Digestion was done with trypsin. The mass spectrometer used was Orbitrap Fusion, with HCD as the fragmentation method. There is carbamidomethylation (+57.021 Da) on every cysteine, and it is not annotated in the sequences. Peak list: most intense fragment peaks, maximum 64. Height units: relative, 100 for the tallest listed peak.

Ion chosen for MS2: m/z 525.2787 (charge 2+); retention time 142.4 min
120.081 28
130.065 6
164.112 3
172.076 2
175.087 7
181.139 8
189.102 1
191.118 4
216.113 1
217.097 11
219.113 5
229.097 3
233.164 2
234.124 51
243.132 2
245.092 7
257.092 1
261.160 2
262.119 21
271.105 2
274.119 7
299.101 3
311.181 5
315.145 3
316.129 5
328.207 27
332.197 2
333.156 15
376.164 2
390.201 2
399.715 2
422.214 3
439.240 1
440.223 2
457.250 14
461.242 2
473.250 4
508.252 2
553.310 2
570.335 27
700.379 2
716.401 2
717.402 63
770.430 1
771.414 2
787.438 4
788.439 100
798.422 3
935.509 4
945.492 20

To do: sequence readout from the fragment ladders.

For the precursor at m/z 525.2787 in charge state 2+, the neutral mass is 1048.543 Da.

y series, reading in from the C-terminus, initial value water plus a proton (19.018):
y1 181.139: +162.121 = R(+6.02)
y2 328.207: +147.068 = F
y3 457.250: +129.043 = E
y4 570.335: +113.085 = L/I
y5 717.402: +147.067 = F
y6 788.439: +71.037 = A
y7 935.509: +147.070 = F
From the last y ion up to MH+: 114.04 = N

b series, read from the N-terminus, beginning at a proton (1.007):
b2 262.119: +261.112 = maybe F + N; order not shown
b3 333.156: +71.037 = A

The peptide assignment is NFAFLEFR(+6), for which the calculated mass is 1048.544 Da. The mass differences alone cannot distinguish L from I.

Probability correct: 99%
Marked peaks: 120.081 F immonium; 164.112 y1-NH3; 181.139 y1; 191.118 int. FA-CO; 219.113 int. FA; 233.164 int. FL-CO; 234.124 a2; 243.132 int. LE; 245.092 b2-NH3; 261.160 int. FL; 262.119 b2; 311.181 y2-NH3; 315.145 b3-H2O; 316.129 b3-NH3; 328.207 y2; 332.197 int. AFL; 333.156 b3; 390.201 int. FLE; 439.240 y3-H2O; 440.223 y3-NH3; 457.250 y3; 461.242 int. AFLE; 553.310 y4-NH3; 570.335 y4; 700.379 y5-NH3; 717.402 y5; 770.430 y6-H2O; 771.414 y6-NH3; 788.439 y6; 935.509 y7